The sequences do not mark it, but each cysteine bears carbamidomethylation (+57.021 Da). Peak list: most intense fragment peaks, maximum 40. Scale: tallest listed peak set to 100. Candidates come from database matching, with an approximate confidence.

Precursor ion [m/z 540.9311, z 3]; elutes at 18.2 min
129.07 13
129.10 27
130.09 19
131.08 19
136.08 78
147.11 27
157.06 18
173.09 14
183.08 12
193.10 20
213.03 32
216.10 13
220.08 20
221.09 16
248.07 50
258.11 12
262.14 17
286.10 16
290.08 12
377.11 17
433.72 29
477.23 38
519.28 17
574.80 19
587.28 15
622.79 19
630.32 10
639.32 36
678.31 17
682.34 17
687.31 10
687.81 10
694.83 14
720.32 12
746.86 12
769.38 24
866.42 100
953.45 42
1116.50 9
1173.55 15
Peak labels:
147.11: y1+ +K
574.80: y11++
639.32: y12++ +E
746.86: y14++ +SQ
129.07: b2+ +GA
216.10: b3+ +S
129.10: y1-H2O+
130.09: y1-NH3+
630.32: y6-NH3+
694.83: y13-NH3++
Match: GASQEAELTSRGDTAK 0.90
Mods: none | Monoisotopic mass: 1619.7751 Da | Error: -2.2 ppm | Bonds covered: 5 of 15 | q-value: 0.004 | Source protein: Multiple PDZ domain protein (Mpdz, Q8VBX6) | Protein positions: 464-479 | Organism: Mus musculus | Order not shown by the fragments: G1-A2, A6-A15
Probably co-isolated: SCEAGYSPSYKEDK (3+, m/z 540.90): b2+ 248.07, y2+ 262.14, b3+ 377.11, y4+ 519.28, y5+ 682.34, y6+ 769.38, y7+ 866.42, y8+ 953.45

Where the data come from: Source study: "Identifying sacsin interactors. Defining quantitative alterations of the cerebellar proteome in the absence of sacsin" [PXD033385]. Species listed for the study: Homo sapiens and Mus musculus. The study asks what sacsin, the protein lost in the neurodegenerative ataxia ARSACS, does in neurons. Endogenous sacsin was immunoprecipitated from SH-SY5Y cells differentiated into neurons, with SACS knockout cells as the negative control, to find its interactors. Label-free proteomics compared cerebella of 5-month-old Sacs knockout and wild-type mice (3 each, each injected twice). The enzyme used for digestion was trypsin. The technique used to fragment the peptides was HCD.